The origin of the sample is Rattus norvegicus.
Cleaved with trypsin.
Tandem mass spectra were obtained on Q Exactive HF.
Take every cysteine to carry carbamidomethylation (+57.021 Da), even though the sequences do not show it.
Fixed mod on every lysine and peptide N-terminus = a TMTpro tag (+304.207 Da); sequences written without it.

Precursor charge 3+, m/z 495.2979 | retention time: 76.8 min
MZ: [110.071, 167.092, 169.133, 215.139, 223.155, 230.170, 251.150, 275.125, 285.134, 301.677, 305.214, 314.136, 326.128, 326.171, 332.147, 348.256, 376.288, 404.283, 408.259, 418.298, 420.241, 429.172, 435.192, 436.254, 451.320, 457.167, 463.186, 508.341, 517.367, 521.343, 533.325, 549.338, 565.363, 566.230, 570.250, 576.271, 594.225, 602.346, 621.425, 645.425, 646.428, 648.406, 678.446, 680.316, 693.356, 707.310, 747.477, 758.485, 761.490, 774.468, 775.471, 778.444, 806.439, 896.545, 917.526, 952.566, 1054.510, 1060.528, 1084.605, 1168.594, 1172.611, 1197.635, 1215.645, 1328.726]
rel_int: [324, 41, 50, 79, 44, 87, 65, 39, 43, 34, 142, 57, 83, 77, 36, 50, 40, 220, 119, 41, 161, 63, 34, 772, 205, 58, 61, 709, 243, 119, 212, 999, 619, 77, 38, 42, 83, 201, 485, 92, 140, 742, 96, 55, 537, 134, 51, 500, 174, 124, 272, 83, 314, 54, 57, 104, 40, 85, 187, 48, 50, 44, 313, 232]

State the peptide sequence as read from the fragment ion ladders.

The 3+ precursor at m/z 495.2979 corresponds to a neutral mass of 1482.872 Da.

Series: y; read from: C-terminus; start: water plus a proton (19.018):
y1 451.320: +432.302 = K(+304.21)
y2 508.341: +57.021 = G
y3 565.363: +57.022 = G
y4 678.446: +113.083 = L/I
Difference between MH+ and the last y ion: 805.43 = a gap, not read here

Reading the b ions from the N-terminus, with a proton (1.007) as the start:
b1 420.241: +419.234 = D with the terminal +304.21
b2 533.325: +113.084 = L/I
b3 693.356: +160.031 = C(+57.02)
b4 806.439: +113.083 = L/I

Spectrum assigned to DICLIGGK (calc. 1482.873 Da). The ladders do not distinguish L from I.

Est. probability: 0.99
Fragment annotation:
y1 451.320
y2 508.341
y3 565.363
y4 678.446
b1 420.241
b2 533.325
b3 693.356
b4 806.439
a4 778.444
whole tag 305.214